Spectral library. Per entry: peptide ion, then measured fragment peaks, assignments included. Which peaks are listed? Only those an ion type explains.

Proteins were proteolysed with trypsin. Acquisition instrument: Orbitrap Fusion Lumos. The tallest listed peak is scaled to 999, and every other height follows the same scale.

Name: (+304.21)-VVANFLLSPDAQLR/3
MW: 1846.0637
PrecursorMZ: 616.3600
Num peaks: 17
120.080 532 immonium F
305.214 105 tag ion
350.192 160 y6^2
376.287 112 a1
404.282 634 b1
487.297 358 y4
503.350 234 b2
574.388 276 b3
602.324 113 y5
688.430 999 b4
699.376 420 y6
786.408 492 y7
807.505 88 a5
835.498 532 b5
899.491 487 y8
948.579 88 b6
1012.581 82 y9
Assignment confidence: 99%

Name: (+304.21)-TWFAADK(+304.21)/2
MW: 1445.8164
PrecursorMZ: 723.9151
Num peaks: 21
305.214 309 tag ion
378.267 132 a1
406.262 787 b1
451.320 999 y1
564.346 191 a2
566.346 444 y2
574.329 108 b2-H2O
592.340 454 b2
637.383 588 y3
708.420 601 y4
711.415 273 a3
714.909 109 precursor-H2O^2
721.398 43 b3-H2O
739.409 658 b3
782.454 92 a4
810.445 609 b4
853.490 48 a5
855.488 474 y5
881.484 383 b5
996.509 619 b6
1041.568 410 y6
Assignment confidence: 99%

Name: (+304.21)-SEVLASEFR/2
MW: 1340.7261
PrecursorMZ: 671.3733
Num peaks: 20
175.119 402 y1
305.161 272 y2-NH3
305.215 142 tag ion
322.188 999 y2
392.246 95 b1
521.291 278 b2
538.263 67 y4
592.362 97 a3
609.298 110 y5
620.359 683 b3
662.367 123 precursor-H2O^2
722.383 114 y6
733.443 455 b4
804.484 266 b5
821.453 297 y7
873.502 97 b6-H2O
891.508 203 b6
950.497 116 y8
1002.544 147 b7-H2O
1020.551 310 b7
Assignment confidence: 99%